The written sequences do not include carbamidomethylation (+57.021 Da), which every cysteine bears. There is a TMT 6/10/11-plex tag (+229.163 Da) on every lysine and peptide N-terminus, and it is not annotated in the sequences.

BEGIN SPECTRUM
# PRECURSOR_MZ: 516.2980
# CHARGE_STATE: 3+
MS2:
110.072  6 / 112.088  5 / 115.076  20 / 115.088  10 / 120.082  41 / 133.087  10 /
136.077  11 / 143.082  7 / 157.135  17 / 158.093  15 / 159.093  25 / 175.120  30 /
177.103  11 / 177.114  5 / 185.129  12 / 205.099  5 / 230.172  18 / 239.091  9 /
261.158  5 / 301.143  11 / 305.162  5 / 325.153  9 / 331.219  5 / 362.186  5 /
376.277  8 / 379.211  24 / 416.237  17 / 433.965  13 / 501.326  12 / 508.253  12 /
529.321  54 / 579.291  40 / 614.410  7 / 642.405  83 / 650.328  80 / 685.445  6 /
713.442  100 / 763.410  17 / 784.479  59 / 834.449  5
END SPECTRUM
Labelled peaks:
* 112.088 = immonium R-NH3
* 115.088 = int AA-CO
* 120.082 = immonium F
* 143.082 = int AA
* 157.135 = int LA-CO
* 158.093 = y1-NH3
* 175.120 = y1
* 177.103 = int GF-CO
* 185.129 = int LA
* 205.099 = int GF
* 230.172 = cleaved tag
* 305.162 = y2-NH3
* 331.219 = a1
* 362.186 = y3-NH3
* 379.211 = y3
* 416.237 = b2
* 501.326 = a3
* 508.253 = y4
* 529.321 = b3
* 579.291 = y5
* 614.410 = a4
* 642.405 = b4
* 650.328 = y6
* 685.445 = a5
* 713.442 = b5
* 763.410 = y7
* 784.479 = b6
* 834.449 = y8
Hits: {"EGLLAAIAAEGFR": 0.99}
Formula: C67[13C]4H116N17[15N]O20
Calculated mass: 1545.8718 Da
Backbone bonds with an ion: 10 of 12
Source protein: TetR/AcrR family transcriptional regulator (H16_A1725, Q0KAX2)
Location: 62-74
Order taken from the database: E1-G2, G11-F12

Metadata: Source organism: Cupriavidus necator H16. Sample details: strain: H16; material: cells. Proteins were subjected to digestion with trypsin. These spectra were measured on Q Exactive. Processing: isotope clusters collapsed and converted to charge 1; other peaks left as measured.